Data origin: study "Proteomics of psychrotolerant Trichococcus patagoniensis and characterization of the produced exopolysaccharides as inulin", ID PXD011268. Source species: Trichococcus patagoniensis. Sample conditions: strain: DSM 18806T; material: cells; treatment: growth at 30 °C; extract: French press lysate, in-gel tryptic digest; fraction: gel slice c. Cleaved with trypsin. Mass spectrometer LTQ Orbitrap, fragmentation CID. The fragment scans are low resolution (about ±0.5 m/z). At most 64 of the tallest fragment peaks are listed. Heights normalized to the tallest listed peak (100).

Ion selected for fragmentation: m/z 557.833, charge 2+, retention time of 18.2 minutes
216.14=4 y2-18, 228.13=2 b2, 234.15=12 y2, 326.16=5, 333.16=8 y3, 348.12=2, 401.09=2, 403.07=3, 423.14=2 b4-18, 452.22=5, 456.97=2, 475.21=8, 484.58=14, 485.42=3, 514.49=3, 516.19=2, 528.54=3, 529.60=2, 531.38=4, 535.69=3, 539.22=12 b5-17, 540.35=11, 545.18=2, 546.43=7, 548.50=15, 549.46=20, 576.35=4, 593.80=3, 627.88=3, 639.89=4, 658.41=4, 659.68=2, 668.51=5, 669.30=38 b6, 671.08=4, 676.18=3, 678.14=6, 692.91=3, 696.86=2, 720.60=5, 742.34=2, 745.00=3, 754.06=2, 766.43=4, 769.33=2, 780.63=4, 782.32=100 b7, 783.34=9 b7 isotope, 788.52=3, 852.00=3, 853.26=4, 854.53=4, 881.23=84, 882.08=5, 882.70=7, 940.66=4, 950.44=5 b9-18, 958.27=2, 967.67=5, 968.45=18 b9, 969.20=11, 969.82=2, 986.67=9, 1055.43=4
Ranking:
* RAVNDIIVSK (confidence 99%)
Mods: none
Elemental formula: C48H87N15O15
Calculated mass: 1113.6506 Da
Share of listed intensity explained: 39%
Bonds covered: 5 of 9
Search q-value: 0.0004
Neutral mass: 1113.651 Da